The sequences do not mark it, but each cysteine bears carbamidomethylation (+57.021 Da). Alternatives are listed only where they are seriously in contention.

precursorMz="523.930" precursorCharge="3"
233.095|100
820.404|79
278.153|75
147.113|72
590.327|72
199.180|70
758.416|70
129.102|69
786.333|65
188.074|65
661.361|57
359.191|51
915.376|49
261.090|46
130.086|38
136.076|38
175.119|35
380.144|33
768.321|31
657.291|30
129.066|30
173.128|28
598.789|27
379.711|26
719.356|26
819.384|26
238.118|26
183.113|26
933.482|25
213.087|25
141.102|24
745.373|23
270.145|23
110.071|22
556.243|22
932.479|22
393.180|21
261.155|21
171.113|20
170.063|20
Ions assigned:
147.113 → y1 +K
359.191 → y3 +PD
745.373 → y7
171.113 → b2 +LG
129.102 → y1-H2O
130.086 → y1-NH3
110.071 → immonium H
Best hit: LGETVTSHGSIEPDK
Posterior probability: 0.90
Next best: n/a
Molecular formula: C66H108N18O26
Bonds covered: 4 of 14
Protein match: Glycylpeptide N-tetradecanoyltransferase (NMT1, A0A671W3B6)
Location: 120-134
Organism: Sparus aurata

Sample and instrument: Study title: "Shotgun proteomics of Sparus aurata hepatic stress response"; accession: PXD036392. Origin (species): Sparus aurata. Recorded for this sample: material: liver; trial: net handling; time: 45 days. Protease: trypsin. Note that the instrument was Q Exactive.